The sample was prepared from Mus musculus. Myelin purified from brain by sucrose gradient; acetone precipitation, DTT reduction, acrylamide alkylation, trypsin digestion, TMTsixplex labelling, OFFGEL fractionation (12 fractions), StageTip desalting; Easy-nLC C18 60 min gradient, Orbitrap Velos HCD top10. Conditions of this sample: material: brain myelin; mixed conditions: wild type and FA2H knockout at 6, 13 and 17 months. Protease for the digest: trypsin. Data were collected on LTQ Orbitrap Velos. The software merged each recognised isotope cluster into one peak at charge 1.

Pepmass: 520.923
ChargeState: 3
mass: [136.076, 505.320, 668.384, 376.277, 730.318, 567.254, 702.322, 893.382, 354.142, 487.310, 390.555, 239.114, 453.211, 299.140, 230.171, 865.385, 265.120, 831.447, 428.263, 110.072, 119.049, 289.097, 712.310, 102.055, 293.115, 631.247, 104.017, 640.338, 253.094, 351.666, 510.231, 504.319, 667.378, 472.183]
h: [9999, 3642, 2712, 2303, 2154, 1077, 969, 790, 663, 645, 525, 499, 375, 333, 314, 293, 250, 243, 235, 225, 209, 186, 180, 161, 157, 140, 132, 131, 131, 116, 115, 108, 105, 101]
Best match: THDVGGYYYEK[+229.1629]
Match probability: 0.99
Mods: a TMT 6/10/11-plex tag on K11
Elemental formula: C69[13C]4H102N15[15N]O22
Calculated monoisotopic mass: 1559.7459 Da
Share of listed intensity explained: 92%
Cleavages seen: 9 of 10
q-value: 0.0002
From protein: Microtubule-associated protein 1B (Map1b, P14873)
Ions assigned:
y1	376.277
y2	505.320
y3	668.384
y4	831.447
b2	239.114
b3	354.142
b4	453.211
b5	510.231
b6	567.254
b7	730.318
b8	893.382
y2-H2O	487.310
b7-H2O	712.310
a7	702.322
a8	865.385
int HD	253.094
int YE-CO	265.120
int YE	293.115
E immonium	102.055
H immonium	110.072
Y immonium	136.076
cleaved tag	230.171